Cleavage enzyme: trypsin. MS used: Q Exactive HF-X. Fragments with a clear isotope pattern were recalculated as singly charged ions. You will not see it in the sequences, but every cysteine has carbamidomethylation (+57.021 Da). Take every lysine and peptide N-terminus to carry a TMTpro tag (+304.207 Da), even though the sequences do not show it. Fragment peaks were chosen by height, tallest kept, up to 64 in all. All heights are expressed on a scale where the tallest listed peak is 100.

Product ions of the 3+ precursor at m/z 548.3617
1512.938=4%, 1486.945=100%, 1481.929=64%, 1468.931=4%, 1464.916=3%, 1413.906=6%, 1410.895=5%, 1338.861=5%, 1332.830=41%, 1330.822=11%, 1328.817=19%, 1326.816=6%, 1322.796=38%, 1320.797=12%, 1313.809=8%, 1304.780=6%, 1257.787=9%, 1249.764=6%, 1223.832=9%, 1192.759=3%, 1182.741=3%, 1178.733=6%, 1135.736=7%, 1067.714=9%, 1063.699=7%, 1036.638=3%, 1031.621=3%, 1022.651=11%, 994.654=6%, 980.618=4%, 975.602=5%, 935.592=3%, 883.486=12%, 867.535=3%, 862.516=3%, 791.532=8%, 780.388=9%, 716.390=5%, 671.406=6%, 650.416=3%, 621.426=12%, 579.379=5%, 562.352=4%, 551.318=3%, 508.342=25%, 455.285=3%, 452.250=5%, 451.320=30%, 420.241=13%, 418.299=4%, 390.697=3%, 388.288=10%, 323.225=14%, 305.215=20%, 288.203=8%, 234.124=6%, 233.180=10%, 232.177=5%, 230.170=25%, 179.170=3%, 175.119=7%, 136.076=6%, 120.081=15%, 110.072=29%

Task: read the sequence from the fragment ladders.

With m/z 548.3617 and charge 3+, the precursor has a neutral mass of 1642.063 Da.

y series | from C-terminus | start H2O + H+ (19.018):
y1 451.320: +432.302 = K(+304.21)
y2 508.342: +57.022 = G
y3 621.426: +113.084 = L/I
y5 791.532: +170.106 = perhaps A + V, or G + L/I (order unknown)
y6 1223.832: +432.300 = K(+304.21)
Difference between MH+ and the last y ion: 419.24 = D with the terminal +304.21

b ions: N-terminus first, starting mass one proton (1.007):
b1 420.241: +419.234 = D with the terminal +304.21
b ion 1022.651: +602.410 = a gap (residues unknown)
b ion 1135.736: +113.085 = L/I
b ion 1192.759: +57.023 = G
The gap from the last b ion to the whole peptide (MH+, less water) is 432.30, which corresponds to K(+304.21)

That gives DK<170.106>LGK; these steps do not settle the rest. L = Leu or Ile.

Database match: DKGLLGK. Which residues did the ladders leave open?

GL accounts for the 170.106 gap (calc. 170.106).
Total: 1642.060 Da calculated, 1642.063 Da from the precursor.

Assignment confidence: near certain, 99%
Ion assignments: 451.320 = y1, 508.342 = y2, 621.426 = y3, 791.532 = y5, 1223.832 = y6, 420.241 = b1, 455.285 = b3(2+), 1022.651 = b4, 1135.736 = b5, 1192.759 = b6, 994.654 = a4, 305.215 = tag ion